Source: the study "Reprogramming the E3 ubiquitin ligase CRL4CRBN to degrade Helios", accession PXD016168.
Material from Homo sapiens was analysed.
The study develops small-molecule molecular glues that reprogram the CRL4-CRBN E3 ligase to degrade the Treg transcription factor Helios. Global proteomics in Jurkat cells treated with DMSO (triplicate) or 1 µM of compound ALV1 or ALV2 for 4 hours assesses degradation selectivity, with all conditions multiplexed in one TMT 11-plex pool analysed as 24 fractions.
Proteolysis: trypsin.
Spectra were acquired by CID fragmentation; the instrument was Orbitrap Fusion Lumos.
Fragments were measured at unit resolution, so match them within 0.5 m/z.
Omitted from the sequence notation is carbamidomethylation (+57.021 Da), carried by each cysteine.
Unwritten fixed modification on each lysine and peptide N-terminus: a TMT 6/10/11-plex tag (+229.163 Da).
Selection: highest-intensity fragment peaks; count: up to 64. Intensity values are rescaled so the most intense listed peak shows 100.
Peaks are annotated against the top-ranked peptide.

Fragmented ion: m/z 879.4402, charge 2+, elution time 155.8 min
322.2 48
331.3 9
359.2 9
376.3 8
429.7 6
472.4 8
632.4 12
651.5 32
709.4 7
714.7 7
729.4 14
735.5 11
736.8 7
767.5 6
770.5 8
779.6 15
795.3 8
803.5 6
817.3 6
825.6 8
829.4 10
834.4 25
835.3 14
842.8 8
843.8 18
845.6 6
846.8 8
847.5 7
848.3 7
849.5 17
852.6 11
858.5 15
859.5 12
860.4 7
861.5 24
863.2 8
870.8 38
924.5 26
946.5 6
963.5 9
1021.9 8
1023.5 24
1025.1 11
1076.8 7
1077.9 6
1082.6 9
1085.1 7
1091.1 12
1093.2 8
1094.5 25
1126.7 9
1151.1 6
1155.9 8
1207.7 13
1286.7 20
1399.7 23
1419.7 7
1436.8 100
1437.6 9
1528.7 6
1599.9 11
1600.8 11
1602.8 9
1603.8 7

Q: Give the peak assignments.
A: {"y2": 322.2, "y6": 735.5, "y7": 834.4, "y8": 963.5, "y9": 1126.7, "y10": 1286.7, "y11": 1399.7, "b1": 359.2, "b2": 472.4, "b3": 632.4, "b4": 795.3, "b5": 924.5, "b6": 1023.5, "b7": 1094.5, "b8": 1207.7, "b10": 1436.8, "y8-NH3": 946.5, "b10-NH3": 1419.7, "a1": 331.3, "a4": 767.5, "parent-H2O++": 870.8, "y7 13C": 835.3, "b10 13C": 1437.6}

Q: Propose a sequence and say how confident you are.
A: EICYEVALNDFR - 99%

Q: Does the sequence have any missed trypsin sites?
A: No site was missed.

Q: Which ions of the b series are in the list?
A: b1, b2, b3, b4, b5, b6, b7, b8 and b10.

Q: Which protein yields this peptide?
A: Isoform 3 of Kinesin-like protein KIF1B (KIF1B, O60333-3), residues 742 to 753.

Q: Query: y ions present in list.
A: y2, y6, y7, y8, y9, y10 and y11.